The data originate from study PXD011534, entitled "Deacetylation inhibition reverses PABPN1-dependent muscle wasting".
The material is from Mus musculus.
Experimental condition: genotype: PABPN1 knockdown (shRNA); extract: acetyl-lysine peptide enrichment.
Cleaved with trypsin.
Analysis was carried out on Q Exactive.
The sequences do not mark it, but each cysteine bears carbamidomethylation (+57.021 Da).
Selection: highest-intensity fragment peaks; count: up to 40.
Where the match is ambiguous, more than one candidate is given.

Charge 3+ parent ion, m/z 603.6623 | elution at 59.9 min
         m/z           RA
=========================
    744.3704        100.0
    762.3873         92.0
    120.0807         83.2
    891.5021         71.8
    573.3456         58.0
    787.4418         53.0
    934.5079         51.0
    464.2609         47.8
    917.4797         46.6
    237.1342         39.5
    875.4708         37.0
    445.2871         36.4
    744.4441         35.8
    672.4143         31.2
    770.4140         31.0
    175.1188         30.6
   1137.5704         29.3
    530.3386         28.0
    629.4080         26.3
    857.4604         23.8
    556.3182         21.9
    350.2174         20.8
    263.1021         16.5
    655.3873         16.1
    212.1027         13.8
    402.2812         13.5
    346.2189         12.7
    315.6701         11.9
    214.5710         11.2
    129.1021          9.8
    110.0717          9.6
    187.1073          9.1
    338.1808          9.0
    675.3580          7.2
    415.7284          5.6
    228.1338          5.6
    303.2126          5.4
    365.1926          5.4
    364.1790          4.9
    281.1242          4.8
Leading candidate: VHINPNSLFDVQVK[Carbamyl]R
Probability: 0.90
Modified residues: carbamylation on K14
Monoisotopic mass: 1807.9693 Da
Error: -2.3 ppm
Share of listed intensity explained: 80%
Bonds covered: 12 of 14
Neutral mass: 1807.965 Da
Stretches of unproven order: V1-H2, P5-N6
Annotation: 175.1188 is y1, 346.2189 is y2, 445.2871 is y3, 573.3456 is y4, 672.4143 is y5, 787.4418 is y6, 934.5079 is y7, 237.1342 is b2, 350.2174 is b3, 464.2609 is b4, 675.3580 is b6, 338.1808 is b6^2, 762.3873 is b7, 875.4708 is b8, 1137.5704 is b10, 556.3182 is y4-17, 655.3873 is y5-17, 770.4140 is y6-17, 917.4797 is y7-17, 744.3704 is b7-18, 857.4604 is b8-18, 212.1027 is int NP, 228.1338 is int IN, 263.1021 is int FD, 365.1926 is int HIN, 110.0717 is imm. H, 120.0807 is imm. F